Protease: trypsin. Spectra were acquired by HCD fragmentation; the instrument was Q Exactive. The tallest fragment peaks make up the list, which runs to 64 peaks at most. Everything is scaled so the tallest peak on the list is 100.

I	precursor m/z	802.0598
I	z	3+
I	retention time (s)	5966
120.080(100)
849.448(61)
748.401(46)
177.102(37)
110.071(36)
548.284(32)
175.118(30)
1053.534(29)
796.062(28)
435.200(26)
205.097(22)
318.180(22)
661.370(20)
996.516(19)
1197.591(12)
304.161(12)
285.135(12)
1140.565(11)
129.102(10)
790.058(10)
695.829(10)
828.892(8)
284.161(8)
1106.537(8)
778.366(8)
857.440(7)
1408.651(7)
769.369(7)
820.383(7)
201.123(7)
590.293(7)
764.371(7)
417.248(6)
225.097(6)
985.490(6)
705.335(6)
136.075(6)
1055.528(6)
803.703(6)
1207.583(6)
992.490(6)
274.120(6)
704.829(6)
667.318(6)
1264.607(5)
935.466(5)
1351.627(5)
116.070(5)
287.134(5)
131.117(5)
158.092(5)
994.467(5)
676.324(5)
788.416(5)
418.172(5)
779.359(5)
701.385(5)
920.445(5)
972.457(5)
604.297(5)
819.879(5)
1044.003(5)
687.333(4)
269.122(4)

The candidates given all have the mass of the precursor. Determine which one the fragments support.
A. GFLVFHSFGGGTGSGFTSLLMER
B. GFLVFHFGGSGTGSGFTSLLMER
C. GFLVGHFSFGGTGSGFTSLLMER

Answer: A

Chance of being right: 0.99
Annotated peaks: 175.118 is y1 +R | 304.161 is y2 +E | 435.200 is y3 +M | 548.284 is y4 +L | 661.370 is y5 +L | 748.401 is y6 +S | 849.448 is y7 +T | 996.516 is y8 +F | 1053.534 is y9 +G | 1140.565 is y10 +S | 1197.591 is y11 +G | 994.467 is y19 2+ | 1044.003 is y20 2+ +V | 205.097 is b2 +GF | 318.180 is b3 +L | 417.248 is b4 +V | 788.416 is b7 +FHS | 935.466 is b8 +F | 992.490 is b9 +G | 1106.537 is b11 +GG | 1207.583 is b12 +T | 604.297 is b12 2+ | 1264.607 is b13 +G | 1351.627 is b14 +S | 676.324 is b14 2+ | 1408.651 is b15 +G | 704.829 is b15 2+ | 778.366 is b16 2+ +F | 828.892 is b17 2+ +T | 985.490 is b20 2+ +SLL | 158.092 is y1-NH3 | 287.134 is y2-NH3 | 418.172 is y3-NH3 | 590.293 is y11-H2O 2+ | 667.318 is b14-H2O 2+ | 695.829 is b15-H2O 2+ | 769.369 is b16-H2O 2+ | 819.879 is b17-H2O 2+ | 177.102 is a2 | 796.062 is precursor-H2O 3+ | 201.123 is int. SL | 225.097 is int. HS | 285.135 is int. FH | 110.071 is immonium H | 120.080 is immonium F | 705.335 is b15 2+ isotope | 820.383 is b17-H2O 2+ isotope